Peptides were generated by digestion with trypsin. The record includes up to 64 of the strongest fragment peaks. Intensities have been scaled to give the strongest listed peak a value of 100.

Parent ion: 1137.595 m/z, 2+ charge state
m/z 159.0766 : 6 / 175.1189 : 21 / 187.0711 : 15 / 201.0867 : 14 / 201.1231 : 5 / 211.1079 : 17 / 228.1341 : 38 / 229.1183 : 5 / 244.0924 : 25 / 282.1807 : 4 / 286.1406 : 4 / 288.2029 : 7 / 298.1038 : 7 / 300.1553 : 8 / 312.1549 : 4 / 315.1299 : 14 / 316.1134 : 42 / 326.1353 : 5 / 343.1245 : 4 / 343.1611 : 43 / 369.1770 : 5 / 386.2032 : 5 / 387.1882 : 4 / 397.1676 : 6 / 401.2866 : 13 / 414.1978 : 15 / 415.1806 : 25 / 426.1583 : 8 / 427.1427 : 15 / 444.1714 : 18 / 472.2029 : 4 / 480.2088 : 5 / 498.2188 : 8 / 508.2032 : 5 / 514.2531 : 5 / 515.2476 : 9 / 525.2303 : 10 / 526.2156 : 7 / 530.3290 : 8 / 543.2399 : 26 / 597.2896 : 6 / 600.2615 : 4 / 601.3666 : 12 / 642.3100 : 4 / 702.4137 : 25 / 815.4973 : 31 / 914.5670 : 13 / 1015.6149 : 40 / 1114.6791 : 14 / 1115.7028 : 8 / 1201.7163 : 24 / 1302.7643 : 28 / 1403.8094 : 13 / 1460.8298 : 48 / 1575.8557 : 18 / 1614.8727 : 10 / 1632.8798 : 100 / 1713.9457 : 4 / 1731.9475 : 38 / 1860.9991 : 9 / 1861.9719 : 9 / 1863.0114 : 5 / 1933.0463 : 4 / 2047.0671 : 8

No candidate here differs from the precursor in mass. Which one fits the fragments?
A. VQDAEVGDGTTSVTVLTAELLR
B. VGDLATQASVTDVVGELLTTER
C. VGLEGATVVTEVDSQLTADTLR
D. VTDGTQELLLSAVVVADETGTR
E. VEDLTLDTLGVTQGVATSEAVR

VQDAEVGDGTTSVTVLTAELLR, candidate A. Matched ions (b and y): 24 for A, 1 for B, 2 for C, 2 for D and 2 for E.

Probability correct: 99%
Explained peaks:
y_1: 175.1189
y_2: 288.2029
y_3: 401.2866
y_4: 530.3290
y_5: 601.3666
y_6: 702.4137
y_7: 815.4973
y_8: 914.5670
y_9: 1015.6149
y_10: 1114.6791
y_11: 1201.7163
y_12: 1302.7643
y_13: 1403.8094
y_14: 1460.8298
y_15: 1575.8557
y_16: 1632.8798
y_17: 1731.9475
y_18: 1860.9991
y_20: 2047.0671
b_2: 228.1341
b_3: 343.1611
b_4: 414.1978
b_5: 543.2399
b_6: 642.3100
y_16-H2O: 1614.8727
y_17-H2O: 1713.9457
b_2-NH3: 211.1079
b_3-NH3: 326.1353
b_4-NH3: 397.1676
b_5-H2O: 525.2303
b_5-NH3: 526.2156
a_4: 386.2032
a_5: 515.2476
GT internal: 159.0766
DA internal: 187.0711
AE internal: 201.0867
VT internal: 201.1231
EV internal: 229.1183
QD internal: 244.0924
EVG internal: 286.1406
DAE-H2O internal: 298.1038
AEV internal: 300.1553
QDA internal: 315.1299
DAE internal: 316.1134
DAEV internal: 415.1806
QDAE internal: 444.1714